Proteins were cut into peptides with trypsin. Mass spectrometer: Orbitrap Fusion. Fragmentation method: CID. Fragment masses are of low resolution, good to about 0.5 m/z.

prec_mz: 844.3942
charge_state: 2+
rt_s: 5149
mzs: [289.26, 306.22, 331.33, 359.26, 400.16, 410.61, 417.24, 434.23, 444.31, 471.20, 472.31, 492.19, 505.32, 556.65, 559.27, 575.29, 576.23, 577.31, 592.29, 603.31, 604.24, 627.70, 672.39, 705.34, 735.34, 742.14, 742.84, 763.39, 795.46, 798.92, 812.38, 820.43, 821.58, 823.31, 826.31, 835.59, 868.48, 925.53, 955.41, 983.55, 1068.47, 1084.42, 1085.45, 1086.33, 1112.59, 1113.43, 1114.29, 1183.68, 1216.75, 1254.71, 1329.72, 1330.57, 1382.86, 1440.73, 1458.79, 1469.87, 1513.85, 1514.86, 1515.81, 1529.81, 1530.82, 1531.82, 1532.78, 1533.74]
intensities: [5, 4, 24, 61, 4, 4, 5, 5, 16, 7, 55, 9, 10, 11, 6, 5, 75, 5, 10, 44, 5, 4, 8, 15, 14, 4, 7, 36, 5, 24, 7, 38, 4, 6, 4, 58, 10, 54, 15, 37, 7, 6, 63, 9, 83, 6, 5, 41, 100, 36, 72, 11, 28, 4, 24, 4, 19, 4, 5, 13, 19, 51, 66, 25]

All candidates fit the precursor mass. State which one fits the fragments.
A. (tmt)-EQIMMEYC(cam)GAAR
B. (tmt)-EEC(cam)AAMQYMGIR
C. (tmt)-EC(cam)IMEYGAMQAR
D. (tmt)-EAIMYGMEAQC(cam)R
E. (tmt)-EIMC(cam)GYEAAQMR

Option E, (tmt)-EIMC(cam)GYEAAQMR. b and y ions that find a matching peak: 4 for A, 3 for B, 9 for C, 3 for D and 21 for E.

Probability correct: 99%
Fragment assignments: y(2) (306.22); y(3) (434.23); y(4) (505.32); y(5) (576.23); y(6) (705.34); y(7) (868.48); y(8) (925.53); y(9) (1085.45); y(10) (1216.75); y(11) (1329.72); b(1) (359.26); b(2) (472.31); b(3) (603.31); b(4) (763.39); b(5) (820.43); b(6) (983.55); b(7) (1112.59); b(8) (1183.68); b(9) (1254.71); b(10) (1382.86); b(11) (1513.85); y(2)-NH3 (289.26); y(3)-NH3 (417.24); y(5)-NH3 (559.27); y(9)-NH3 (1068.47); a(1) (331.33); a(2) (444.31); a(3) (575.29); a(4) (735.34); parent-H2O²⁺ (835.59); y(5) isotope (577.31); b(3) isotope (604.24); b(5) isotope (821.58); y(9) isotope (1086.33); b(7) isotope (1113.43); y(11) isotope (1330.57); b(11) isotope (1514.86)